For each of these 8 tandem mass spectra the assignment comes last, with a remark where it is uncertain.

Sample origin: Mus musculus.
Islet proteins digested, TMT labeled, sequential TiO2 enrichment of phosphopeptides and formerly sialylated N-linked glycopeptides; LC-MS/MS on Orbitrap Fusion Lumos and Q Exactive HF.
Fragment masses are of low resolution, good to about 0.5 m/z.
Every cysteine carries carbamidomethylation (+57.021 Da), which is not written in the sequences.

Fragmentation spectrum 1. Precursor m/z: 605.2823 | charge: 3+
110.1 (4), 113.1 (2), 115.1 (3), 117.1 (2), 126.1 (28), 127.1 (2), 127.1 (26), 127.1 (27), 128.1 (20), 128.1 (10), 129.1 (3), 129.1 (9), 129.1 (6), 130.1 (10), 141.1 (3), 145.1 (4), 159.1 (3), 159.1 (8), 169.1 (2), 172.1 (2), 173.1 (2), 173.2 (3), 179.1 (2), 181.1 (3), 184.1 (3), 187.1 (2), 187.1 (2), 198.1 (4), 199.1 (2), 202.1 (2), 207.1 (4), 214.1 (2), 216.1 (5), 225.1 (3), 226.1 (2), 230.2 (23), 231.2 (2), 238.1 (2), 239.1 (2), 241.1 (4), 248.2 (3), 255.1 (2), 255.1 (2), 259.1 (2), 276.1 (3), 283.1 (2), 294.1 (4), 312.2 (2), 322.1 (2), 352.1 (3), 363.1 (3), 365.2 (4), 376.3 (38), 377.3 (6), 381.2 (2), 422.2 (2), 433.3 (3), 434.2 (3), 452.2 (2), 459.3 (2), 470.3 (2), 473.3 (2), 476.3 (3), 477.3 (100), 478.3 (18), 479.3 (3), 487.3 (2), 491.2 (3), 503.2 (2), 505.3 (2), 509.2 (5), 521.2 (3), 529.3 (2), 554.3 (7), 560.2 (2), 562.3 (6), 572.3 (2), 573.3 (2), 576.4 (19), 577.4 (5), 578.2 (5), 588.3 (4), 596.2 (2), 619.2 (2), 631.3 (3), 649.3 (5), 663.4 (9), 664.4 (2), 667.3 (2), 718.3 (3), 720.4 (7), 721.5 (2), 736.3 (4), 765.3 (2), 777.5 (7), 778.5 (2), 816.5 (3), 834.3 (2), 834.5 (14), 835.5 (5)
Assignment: LNFTKRS[Phospho]ET[Phospho]VTGTAK isolated at M+1 [70%] / other [30%]
Neutral mass: 1812.825 Da (M+1 peak)
Assigned peaks: 130.1 [y1-NH3], 376.3 [y4], 377.3 [y4 13C], 476.3 [b4], 477.3 [y5], 478.3 [y5 13C], 576.4 [y6], 577.4 [y6 13C]

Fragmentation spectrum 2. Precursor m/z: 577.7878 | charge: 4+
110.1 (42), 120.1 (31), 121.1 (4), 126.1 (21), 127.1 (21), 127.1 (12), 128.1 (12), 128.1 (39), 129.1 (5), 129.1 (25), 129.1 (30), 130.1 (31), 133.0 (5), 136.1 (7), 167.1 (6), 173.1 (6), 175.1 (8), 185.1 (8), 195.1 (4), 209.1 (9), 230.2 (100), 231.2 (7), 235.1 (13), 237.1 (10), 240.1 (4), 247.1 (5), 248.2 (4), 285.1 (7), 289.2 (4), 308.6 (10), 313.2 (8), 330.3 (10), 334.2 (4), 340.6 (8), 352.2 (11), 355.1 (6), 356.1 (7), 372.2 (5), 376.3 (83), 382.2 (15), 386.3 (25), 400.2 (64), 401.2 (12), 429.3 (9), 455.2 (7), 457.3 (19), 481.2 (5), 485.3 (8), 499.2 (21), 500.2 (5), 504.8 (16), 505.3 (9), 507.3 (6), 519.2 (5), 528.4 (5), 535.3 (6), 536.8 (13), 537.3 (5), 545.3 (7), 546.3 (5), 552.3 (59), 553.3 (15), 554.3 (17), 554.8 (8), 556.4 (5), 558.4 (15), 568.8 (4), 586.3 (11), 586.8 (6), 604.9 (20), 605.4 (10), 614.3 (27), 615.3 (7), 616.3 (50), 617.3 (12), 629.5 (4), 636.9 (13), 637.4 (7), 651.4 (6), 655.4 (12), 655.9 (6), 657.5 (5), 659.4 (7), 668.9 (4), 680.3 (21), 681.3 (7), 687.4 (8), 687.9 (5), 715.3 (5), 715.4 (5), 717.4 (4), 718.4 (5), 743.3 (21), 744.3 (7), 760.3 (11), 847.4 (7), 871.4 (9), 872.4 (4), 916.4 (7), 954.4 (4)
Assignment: EELELEQQRRT[Phospho]EENRLR [85%] / other [15%]
Error: +10.9 ppm | Matched intensity: 13% | Neutral mass: 2307.122 Da
Assigned peaks: 130.1 [b2 2+], 175.1 [y1], 372.2 [b3], 499.2 [y7 2+], 528.4 [y8-H3PO4 2+], 558.4 [y4], 614.3 [b5], 615.3 [b5 13C], 655.4 [y9 2+], 687.4 [y5], 743.3 [b6], 744.3 [b6 13C], 871.4 [b7], 872.4 [b7 13C]

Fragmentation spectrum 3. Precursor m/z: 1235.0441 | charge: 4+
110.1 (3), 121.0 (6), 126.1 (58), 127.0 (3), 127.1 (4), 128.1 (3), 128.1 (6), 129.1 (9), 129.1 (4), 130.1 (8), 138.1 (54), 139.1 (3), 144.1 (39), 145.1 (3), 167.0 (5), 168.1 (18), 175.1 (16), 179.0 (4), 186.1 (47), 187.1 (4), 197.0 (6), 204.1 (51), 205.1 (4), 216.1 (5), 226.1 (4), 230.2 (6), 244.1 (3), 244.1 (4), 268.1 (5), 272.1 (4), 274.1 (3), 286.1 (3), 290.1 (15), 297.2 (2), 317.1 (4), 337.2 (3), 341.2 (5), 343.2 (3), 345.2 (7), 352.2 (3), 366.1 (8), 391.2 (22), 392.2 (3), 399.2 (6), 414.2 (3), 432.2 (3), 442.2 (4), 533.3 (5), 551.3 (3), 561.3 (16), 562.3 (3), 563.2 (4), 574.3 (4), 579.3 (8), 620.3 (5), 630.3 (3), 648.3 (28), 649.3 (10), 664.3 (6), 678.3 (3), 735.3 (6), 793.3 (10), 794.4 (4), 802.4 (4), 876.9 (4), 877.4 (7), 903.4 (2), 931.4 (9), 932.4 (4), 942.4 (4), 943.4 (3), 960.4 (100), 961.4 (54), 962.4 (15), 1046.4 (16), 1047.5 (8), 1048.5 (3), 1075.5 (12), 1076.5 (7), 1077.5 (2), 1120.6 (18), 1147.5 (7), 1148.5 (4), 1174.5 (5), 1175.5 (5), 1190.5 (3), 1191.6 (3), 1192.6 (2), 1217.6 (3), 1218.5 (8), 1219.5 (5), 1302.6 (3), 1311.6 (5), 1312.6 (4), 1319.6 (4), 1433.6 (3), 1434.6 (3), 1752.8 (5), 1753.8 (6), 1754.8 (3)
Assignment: no reliable match
Neutral mass: 4936.147 Da

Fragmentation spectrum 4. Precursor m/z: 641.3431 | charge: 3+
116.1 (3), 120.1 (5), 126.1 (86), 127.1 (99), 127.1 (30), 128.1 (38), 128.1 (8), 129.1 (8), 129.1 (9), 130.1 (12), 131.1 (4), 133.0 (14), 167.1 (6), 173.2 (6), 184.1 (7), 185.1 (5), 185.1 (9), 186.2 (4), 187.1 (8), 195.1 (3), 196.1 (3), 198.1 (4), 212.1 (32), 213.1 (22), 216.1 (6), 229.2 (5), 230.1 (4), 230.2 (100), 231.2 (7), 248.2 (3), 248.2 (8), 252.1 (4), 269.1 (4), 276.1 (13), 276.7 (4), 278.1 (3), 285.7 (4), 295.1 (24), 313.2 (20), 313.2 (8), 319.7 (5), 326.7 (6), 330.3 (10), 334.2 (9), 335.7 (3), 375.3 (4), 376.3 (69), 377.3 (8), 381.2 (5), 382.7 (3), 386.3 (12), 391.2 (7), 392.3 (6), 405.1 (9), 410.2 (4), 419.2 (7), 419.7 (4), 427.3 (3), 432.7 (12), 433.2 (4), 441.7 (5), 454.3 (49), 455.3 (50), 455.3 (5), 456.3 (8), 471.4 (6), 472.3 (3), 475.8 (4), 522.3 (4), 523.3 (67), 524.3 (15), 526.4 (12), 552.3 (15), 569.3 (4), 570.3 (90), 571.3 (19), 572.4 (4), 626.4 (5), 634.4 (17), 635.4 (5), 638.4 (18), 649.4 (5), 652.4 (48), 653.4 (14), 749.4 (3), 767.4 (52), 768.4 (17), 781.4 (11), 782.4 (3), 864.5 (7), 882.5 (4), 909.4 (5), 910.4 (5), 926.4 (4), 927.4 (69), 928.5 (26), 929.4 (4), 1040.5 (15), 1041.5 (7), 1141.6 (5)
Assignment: TQKIT[Phospho]KFITFDMKLK [85%] / other [15%]
Error: -3.8 ppm | Matched intensity: 31% | Neutral mass: 1921.007 Da
Assigned peaks: 120.1 [imm(F)], 130.1 [y1-NH3], 212.1 [b2-H2O], 230.2 [b2], 295.1 [y7 3+], 330.3 [a3], 432.7 [y7-H2O 2+], 441.7 [y7 2+], 455.3 [b7-H2O 2+], 471.4 [b4], 634.4 [y5], 635.4 [y5 13C], 652.4 [b5], 781.4 [y6], 782.4 [y6 13C], 864.5 [y7-H2O], 882.5 [y7], 909.4 [b7-H2O], 927.4 [b7], 928.5 [b7 13C], 1040.5 [b8], 1041.5 [b8 13C], 1141.6 [b9]

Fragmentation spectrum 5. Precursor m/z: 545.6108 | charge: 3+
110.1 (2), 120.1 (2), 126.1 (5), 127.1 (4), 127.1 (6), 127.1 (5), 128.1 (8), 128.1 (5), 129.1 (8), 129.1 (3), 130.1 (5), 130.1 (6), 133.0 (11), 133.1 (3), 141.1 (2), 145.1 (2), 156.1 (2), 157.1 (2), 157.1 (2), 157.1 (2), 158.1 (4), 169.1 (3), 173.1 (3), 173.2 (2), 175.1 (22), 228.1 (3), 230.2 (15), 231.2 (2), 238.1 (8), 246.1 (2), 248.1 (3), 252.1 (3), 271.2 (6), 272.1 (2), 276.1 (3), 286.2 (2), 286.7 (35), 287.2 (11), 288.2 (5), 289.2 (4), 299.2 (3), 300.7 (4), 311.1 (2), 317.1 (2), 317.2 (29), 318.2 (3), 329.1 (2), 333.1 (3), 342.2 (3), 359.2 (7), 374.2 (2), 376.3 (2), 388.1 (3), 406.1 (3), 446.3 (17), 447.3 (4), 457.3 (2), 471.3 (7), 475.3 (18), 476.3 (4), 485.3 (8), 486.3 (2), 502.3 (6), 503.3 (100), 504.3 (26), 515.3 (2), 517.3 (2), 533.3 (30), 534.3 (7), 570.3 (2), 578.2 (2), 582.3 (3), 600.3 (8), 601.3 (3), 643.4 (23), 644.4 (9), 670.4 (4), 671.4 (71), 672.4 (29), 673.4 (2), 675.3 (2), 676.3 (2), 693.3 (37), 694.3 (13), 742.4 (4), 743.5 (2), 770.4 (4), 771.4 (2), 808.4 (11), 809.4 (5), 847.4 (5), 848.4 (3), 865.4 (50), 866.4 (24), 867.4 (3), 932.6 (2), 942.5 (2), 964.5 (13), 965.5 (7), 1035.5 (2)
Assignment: AT[Phospho]PYSAHGKPTRLR [70%] / ATPYS[Phospho]AHGKPTRLR [15%] / other [15%]
Neutral mass: 1633.811 Da
Assigned peaks, taking the likeliest candidate: 110.1 [imm(H)], 175.1 [y1], 252.1 [b3-H3PO4], 287.2 [b6-H3PO4 2+], 485.3 [a4], 502.3 [b5-H3PO4], 600.3 [b5], 601.3 [b5 13C], 643.4 [y11 2+ or a6], 671.4 [b6], 672.4 [b6 13C], 770.4 [y6], 771.4 [y6 13C], 808.4 [b7], 809.4 [b7 13C], 865.4 [b8], 866.4 [b8 13C], 964.5 [y8], 965.5 [y8 13C]

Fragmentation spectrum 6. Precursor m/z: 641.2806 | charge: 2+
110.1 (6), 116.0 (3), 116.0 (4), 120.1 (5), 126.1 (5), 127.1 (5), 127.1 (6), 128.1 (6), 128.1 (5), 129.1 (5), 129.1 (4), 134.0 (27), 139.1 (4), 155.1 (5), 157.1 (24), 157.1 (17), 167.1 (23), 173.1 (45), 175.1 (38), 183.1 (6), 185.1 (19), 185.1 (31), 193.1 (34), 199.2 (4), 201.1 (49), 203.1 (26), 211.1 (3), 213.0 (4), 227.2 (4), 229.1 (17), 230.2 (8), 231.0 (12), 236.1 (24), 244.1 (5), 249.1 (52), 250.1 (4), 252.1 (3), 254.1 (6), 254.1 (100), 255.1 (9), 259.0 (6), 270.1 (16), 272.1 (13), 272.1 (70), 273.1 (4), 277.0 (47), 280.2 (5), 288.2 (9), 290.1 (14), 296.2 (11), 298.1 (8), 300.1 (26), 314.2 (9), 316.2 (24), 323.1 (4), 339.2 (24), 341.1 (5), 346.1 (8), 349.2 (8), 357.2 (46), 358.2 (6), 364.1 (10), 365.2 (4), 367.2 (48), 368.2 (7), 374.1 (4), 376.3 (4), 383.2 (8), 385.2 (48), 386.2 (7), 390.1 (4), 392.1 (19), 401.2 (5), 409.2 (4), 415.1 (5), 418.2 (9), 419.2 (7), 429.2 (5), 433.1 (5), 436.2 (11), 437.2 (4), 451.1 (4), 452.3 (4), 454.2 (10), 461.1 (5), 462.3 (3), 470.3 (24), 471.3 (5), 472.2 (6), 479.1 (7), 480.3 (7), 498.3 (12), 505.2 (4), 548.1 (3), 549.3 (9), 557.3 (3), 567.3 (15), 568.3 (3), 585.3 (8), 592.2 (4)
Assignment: RIPSYS[Phospho]RS[Phospho]R [40%] / RIPSY[Phospho]S[Phospho]RSR [20%] / RIPS[Phospho]YS[Phospho]RSR [15%] / RIPSY[Phospho]SRS[Phospho]R [10%]
Neutral mass: 1280.547 Da
Assigned peaks, taking the likeliest candidate: 157.1 [y1-H2O], 175.1 [y1], 244.1 [y2-H3PO4], 252.1 [b2-H2O], 270.1 [b2], 339.2 [a3], 349.2 [b3-H2O], 367.2 [b3], 368.2 [b3 13C], 436.2 [b4-H2O], 454.2 [b4], 498.3 [y3], 567.3 [y4-H3PO4], 568.3 [y4-H3PO4 13C]

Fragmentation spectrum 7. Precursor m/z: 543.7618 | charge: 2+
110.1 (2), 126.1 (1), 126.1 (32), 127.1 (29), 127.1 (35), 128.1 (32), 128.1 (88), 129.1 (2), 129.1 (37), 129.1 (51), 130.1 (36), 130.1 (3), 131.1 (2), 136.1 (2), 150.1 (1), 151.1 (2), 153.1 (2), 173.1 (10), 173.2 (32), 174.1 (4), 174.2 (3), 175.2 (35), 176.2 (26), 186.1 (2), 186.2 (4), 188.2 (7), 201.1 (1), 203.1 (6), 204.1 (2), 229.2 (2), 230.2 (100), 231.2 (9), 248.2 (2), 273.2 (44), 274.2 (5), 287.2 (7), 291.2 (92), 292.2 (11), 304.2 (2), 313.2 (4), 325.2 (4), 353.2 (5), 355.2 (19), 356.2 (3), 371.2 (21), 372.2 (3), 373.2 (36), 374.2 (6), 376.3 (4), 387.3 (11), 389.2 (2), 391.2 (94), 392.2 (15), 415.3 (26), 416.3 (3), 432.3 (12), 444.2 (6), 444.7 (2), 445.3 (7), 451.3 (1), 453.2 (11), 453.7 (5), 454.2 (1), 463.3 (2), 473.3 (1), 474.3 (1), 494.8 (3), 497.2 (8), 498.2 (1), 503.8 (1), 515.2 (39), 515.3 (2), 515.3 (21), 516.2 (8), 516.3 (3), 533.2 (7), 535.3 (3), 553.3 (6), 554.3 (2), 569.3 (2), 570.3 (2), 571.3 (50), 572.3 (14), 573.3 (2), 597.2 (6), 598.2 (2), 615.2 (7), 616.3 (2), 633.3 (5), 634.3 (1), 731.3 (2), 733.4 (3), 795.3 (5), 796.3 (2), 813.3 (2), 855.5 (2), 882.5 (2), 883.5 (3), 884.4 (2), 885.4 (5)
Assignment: unidentified
Neutral mass: 1085.509 Da

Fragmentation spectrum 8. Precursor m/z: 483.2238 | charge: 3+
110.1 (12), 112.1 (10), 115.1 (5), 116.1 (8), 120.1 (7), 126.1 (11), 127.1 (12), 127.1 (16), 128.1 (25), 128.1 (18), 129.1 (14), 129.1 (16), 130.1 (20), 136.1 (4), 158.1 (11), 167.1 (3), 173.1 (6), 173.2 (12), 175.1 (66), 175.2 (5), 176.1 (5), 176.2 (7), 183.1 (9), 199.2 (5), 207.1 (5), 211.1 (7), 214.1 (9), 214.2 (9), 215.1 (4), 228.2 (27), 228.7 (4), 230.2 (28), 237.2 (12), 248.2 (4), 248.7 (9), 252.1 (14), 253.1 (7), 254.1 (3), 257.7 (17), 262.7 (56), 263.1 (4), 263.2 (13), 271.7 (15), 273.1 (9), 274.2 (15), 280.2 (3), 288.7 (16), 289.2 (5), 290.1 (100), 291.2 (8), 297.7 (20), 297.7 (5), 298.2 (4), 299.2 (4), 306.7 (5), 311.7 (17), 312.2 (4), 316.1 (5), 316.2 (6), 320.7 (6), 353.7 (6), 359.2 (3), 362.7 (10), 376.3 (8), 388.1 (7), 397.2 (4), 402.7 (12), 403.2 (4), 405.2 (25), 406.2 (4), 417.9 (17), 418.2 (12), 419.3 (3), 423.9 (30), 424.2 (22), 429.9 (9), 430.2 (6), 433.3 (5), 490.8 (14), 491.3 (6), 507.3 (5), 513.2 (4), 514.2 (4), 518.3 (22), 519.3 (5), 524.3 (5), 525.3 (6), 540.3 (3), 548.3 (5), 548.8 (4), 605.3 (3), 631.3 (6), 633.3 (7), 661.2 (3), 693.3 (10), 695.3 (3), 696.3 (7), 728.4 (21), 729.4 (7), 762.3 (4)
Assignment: QTAQLT[Phospho]ELGHNR [20%] / QT[Phospho]AQLTELGHNR [15%] / other [65%]
Neutral mass: 1446.650 Da
Assigned peaks, taking the likeliest candidate: 110.1 [imm(H)], 158.1 [y1-NH3], 175.1 [y1], 230.2 [b2], 273.1 [a3], 289.2 [y2]